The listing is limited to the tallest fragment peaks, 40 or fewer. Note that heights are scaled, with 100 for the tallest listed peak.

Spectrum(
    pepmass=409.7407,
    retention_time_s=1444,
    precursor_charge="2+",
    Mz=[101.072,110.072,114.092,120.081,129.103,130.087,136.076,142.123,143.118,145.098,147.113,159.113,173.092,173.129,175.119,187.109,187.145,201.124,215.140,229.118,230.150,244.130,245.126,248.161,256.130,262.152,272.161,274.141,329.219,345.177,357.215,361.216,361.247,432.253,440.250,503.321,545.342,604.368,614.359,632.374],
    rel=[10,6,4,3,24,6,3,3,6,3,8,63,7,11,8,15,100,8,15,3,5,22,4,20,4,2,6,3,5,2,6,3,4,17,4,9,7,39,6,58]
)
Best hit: SVSLAVSR - 0.99
Mods: none
Theoretical neutral mass: 817.4658 Da
Error: +1.3 ppm
Intensity explained: 37%
Backbone bonds with an ion: 5 of 7
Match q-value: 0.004
Protein's organism: Homo sapiens
Specificity: one end was not made by the enzyme
Stretches of unproven order: S1-V2, A5-V6
Explained peaks: 159.113 -> a2 | 175.119 -> y1 | 187.109 -> b2 | 245.126 -> y2-NH3 | 256.130 -> b3-H2O | 262.152 -> y2 | 272.161 -> int(SLA) | 274.141 -> b3 | 432.253 -> y4 | 440.250 -> b5-H2O | 545.342 -> y5 | 614.359 -> y6-H2O | 632.374 -> y6

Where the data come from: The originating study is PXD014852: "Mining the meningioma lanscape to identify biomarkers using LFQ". The analysed material came from Homo sapiens. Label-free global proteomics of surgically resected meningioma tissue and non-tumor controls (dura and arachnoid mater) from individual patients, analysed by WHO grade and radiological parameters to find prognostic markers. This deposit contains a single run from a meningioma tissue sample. Conditions of this sample: material: brain tumor tissue; clinical group: meningioma. Digestion: trypsin. Instrument used: Q Exactive. Fragmentation used: HCD.